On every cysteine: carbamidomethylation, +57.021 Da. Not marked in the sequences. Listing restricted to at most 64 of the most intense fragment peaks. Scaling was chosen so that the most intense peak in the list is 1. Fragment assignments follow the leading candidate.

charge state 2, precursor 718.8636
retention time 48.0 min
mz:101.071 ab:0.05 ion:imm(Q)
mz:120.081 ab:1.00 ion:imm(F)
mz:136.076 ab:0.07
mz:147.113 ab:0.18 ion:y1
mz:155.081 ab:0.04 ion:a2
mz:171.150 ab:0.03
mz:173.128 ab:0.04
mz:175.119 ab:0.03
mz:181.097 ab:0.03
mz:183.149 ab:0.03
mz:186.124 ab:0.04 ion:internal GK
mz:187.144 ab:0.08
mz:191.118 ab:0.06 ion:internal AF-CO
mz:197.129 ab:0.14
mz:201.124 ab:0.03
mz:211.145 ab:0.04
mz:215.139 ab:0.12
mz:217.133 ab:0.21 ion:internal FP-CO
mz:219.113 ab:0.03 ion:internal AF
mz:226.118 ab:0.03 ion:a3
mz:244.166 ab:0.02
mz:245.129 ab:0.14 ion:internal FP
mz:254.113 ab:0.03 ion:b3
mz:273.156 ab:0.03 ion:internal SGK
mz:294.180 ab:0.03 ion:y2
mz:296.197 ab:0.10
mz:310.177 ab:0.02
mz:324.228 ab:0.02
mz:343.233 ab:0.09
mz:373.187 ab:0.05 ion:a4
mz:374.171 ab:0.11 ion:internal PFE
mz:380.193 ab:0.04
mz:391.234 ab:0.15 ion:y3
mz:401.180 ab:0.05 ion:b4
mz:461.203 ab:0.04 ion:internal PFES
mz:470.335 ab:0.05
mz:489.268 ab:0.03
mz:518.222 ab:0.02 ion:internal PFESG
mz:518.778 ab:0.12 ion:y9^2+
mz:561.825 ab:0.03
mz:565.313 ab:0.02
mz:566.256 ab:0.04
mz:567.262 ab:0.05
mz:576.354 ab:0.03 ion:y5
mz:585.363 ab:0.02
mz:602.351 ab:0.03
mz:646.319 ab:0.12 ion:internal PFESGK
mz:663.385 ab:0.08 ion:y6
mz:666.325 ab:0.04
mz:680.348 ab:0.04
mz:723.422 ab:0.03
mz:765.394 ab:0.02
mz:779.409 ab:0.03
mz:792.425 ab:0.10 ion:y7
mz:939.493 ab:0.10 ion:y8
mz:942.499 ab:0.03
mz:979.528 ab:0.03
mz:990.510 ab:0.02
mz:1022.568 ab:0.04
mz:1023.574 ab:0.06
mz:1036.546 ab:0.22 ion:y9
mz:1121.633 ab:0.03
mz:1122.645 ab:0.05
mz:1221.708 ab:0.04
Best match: [Gln->pyro-Glu]-QAAFPFESGKPFK [0.99]
PTMs: cyclisation to pyroglutamate on the N-terminus; Molecular formula: C70H97N15O18; Intensity explained: 65%; Backbone bonds with an ion: 9 of 12

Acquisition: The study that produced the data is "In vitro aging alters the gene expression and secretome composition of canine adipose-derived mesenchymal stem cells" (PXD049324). The sample derives from Canis lupus familiaris. Conditions of this sample: strain: adipose-derived mesenchymal stem cells; material: secretome (conditioned culture medium); health: healthy donor; medium: serum-free DMEM low glucose, 48 h; extract: TCA/deoxycholate protein precipitation, trypsin digest. Protein cleavage by trypsin. Instrument = Q Exactive Plus.